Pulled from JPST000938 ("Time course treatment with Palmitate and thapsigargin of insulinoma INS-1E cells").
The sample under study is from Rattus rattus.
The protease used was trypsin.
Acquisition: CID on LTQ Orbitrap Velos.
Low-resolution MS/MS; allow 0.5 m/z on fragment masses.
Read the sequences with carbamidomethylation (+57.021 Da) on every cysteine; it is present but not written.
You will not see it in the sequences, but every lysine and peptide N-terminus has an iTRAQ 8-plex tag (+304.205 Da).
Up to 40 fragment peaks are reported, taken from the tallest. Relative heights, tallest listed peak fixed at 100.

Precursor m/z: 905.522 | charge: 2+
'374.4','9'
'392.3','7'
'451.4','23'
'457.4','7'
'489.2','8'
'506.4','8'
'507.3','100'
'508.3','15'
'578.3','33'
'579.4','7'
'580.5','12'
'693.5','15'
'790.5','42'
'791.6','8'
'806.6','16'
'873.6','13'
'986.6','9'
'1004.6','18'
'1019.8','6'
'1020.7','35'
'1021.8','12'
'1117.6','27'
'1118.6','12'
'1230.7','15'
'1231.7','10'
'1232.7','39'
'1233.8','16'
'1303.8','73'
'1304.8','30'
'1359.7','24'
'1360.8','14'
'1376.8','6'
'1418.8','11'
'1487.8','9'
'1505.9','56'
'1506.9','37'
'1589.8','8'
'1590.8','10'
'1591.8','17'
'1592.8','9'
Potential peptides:
  SDAPDTLLLEK, very strong
Modifications: only the fixed ones
Calculated mass: 1809.0345 Da
Cleavages seen: 8 of 10
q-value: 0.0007
Measured neutral mass: 1809.029 Da
Order not shown by the fragments: P4-D5, T6-L7
Identified fragments:
451.4  y1
580.5  y2
693.5  y3
806.6  y4
1020.7  y6
1232.7  y8
1303.8  y9
1418.8  y10
392.3  b1
507.3  b2
578.3  b3
790.5  b5
1004.6  b7
1117.6  b8
1230.7  b9
1359.7  b10
489.2  b2-H2O
873.6  b6-H2O
986.6  b7-H2O
508.3  b2 iso1
579.4  b3 iso1
791.6  b5 iso1
1021.8  y6 iso1
1118.6  b8 iso1
1231.7  b9 iso1
1233.8  y8 iso1
1304.8  y9 iso1
1360.8  b10 iso1